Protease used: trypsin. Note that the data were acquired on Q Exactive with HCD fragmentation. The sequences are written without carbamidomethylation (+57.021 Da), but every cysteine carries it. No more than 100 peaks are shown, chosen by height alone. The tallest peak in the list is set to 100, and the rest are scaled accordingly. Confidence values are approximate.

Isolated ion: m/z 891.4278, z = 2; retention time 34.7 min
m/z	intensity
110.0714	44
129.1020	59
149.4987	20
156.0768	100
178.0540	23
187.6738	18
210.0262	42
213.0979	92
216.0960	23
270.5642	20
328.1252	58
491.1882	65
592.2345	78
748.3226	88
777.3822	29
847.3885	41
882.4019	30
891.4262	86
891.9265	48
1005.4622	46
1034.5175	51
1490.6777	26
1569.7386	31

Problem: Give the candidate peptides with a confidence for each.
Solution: KYSQGNVSAVGVTYDGH [confident, 99%]

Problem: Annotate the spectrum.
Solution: 110.0714 imm(H); 156.0768 y1; 213.0979 y2; 216.0960 internal SQ; 328.1252 y3; 491.1882 y4; 592.2345 y5; 748.3226 y7; 777.3822 b7; 847.3885 y8; 882.4019 precursor-H2O 2+; 891.4262 precursor 2+; 891.9265 precursor 2+ M+1; 1005.4622 y10; 1034.5175 b10; 1490.6777 y15; 1569.7386 b15

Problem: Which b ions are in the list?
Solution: b7, b10 and b15.